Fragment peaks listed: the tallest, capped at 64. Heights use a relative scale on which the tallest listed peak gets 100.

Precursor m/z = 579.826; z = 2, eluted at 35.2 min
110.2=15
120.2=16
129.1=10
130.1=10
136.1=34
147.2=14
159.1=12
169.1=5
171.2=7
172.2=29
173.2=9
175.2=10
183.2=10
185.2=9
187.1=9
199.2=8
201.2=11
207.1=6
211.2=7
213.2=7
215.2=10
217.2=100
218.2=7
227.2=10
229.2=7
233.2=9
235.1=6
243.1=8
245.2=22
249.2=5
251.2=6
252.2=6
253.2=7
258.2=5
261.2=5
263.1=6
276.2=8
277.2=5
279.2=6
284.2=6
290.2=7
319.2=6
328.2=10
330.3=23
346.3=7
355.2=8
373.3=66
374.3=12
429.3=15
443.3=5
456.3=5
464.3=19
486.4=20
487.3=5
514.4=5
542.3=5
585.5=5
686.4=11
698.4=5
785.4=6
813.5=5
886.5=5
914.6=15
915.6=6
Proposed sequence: MITDLVLPEK
ID confidence: near certain
Not ruled out: -
Mods: none
Monoisotopic mass: 1157.6366 Da
Share of listed intensity explained: 46%
Neutral mass: 1157.637 Da
Termini: one end was not made by the enzyme
Assignments:
110.2=15 (?)
120.2=16 (?)
129.1=10 (y1-H2O)
130.1=10 (y1-NH3)
136.1=34 (?)
147.2=14 (y1)
159.1=12 (?)
169.1=5 (?)
171.2=7 (?)
172.2=29 (?)
173.2=9 (?)
175.2=10 (?)
183.2=10 (?)
185.2=9 (?)
187.1=9 (?)
199.2=8 (?)
201.2=11 (?)
207.1=6 (?)
211.2=7 (?)
213.2=7 (?)
215.2=10 (?)
217.2=100 (a2)
218.2=7 (?)
227.2=10 (b2-H2O)
229.2=7 (?)
233.2=9 (?)
235.1=6 (?)
243.1=8 (?)
245.2=22 (b2)
249.2=5 (?)
251.2=6 (?)
252.2=6 (?)
253.2=7 (?)
258.2=5 (y2-H2O)
261.2=5 (?)
263.1=6 (?)
276.2=8 (y2)
277.2=5 (?)
279.2=6 (?)
284.2=6 (?)
290.2=7 (?)
319.2=6 (?)
328.2=10 (b3-H2O)
330.3=23 (?)
346.3=7 (b3)
355.2=8 (y3-H2O)
373.3=66 (y3)
374.3=12 (y3 iso1)
429.3=15 (?)
443.3=5 (b4-H2O)
456.3=5 (?)
464.3=19 (?)
486.4=20 (y4)
487.3=5 (y4 iso1)
514.4=5 (y9++)
542.3=5 (?)
585.5=5 (y5)
686.4=11 (?)
698.4=5 (?)
785.4=6 (?)
813.5=5 (y7)
886.5=5 (?)
914.6=15 (y8)
915.6=6 (y8 iso1)

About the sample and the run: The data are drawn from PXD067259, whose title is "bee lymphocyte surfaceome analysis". The analysed material came from Apis mellifera. Hemolymph hemocytes pelleted, washed with EDTA-DPBS or EDTA-ABC, cell-surface shaving with trypsin 1 h at 37°C, supernatant further digested 16 h, Omix tip cleanup; nano LC (uPAC column) on Orbitrap Exploris 240, 60 min DDA shotgun. Proteins were subjected to digestion with trypsin. MS/MS on Orbitrap Exploris 240, fragmentation by HCD. Low-resolution MS/MS; allow 0.5 m/z on fragment masses.